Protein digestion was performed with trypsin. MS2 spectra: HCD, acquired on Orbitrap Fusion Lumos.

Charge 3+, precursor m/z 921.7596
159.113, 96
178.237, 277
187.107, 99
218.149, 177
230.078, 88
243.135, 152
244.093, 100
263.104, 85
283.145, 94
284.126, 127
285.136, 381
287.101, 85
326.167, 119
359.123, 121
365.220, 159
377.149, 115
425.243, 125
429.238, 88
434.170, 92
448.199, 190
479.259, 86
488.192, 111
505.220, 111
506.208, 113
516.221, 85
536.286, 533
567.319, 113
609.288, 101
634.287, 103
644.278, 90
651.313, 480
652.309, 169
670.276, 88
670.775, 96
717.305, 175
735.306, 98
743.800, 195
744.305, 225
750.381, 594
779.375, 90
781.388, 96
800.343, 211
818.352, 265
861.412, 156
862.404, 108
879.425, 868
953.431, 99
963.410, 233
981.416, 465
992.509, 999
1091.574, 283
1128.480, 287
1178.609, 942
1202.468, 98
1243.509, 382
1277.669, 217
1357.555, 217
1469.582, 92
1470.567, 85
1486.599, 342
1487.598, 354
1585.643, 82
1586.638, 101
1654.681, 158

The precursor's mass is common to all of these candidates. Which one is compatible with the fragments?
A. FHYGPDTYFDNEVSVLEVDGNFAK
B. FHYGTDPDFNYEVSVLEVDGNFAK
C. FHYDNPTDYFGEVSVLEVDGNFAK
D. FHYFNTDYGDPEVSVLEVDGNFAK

Answer: A
The counts of b and y ions that match are 22 for A, 19 for B, 17 for C and 17 for D.

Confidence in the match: 0.99
Annotation: 159.113: internal VS-CO, 187.107: internal VS, 218.149: y2, 230.078: internal DN, 243.135: internal LE, 244.093: internal NE, 263.104: internal FD, 285.136: b2, 287.101: internal DGN, 359.123: internal DNE, 365.220: y3, 377.149: internal FDN, 429.238: internal SVLE, 434.170: internal DGNF, 448.199: b3, 479.259: y4, 505.220: b4, 536.286: y5, 634.287: y6-NH3, 651.313: y6, 670.276: b11-H2O²⁺, 670.775: b11-NH3²⁺, 717.305: b6, 743.800: b12²⁺, 744.305: b12²⁺+i, 750.381: y7, 800.343: b7-H2O, 818.352: b7, 861.412: y8-H2O, 862.404: y8-NH3, 879.425: y8, 963.410: b8-H2O, 981.416: b8, 992.509: y9, 1091.574: y10, 1128.480: b9, 1178.609: y11, 1243.509: b10, 1277.669: y12, 1357.555: b11, 1469.582: b12-NH3, 1486.599: b12, 1487.598: b12+i, 1654.681: b14-H2O